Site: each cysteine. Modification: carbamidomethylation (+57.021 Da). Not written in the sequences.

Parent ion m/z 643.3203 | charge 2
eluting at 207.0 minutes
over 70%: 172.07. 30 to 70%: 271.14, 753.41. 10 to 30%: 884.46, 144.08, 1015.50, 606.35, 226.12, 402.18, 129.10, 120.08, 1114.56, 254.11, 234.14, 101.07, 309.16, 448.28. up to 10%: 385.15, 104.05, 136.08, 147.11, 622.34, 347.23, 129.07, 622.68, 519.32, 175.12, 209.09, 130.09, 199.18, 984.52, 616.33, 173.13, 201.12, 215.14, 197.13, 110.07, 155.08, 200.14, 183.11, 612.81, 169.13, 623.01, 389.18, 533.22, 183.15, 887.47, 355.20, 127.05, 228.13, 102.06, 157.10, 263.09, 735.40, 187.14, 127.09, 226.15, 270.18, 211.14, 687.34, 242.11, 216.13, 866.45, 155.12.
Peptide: [Carbamyl]-QVMMFSATLSK
Estimated probability: 99%
Chemical formula: C55H92N14O17S2 | Mass error: +4.2 ppm | Bond coverage: 10 of 10
Fragment matches: b1 172.07, b2 271.14, y7 753.41, y8 884.46, a1 144.08, y9 1015.50, y6 606.35, b3 402.18, y1-H2O 129.10, imm(F) 120.08, y10 1114.56, b2-NH3 254.11, y2 234.14, imm(Q) 101.07, y4 448.28, b3-NH3 385.15, imm(M) 104.05, y1 147.11, y3 347.23, y5 519.32, y1-NH3 130.09, int LS-CO 173.13, int LS 201.12, int TL 215.14, int TL-H2O 197.13, int LS-H2O 183.11, b4 533.22, int MM 263.09, y7-H2O 735.40, int TL-CO 187.14, y2-H2O 216.13, y8-H2O 866.45

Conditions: Species: Homo sapiens. Experimental condition: material: cell line; strain: SNU119. Digestion of the proteins employed trypsin. Frag. method: HCD.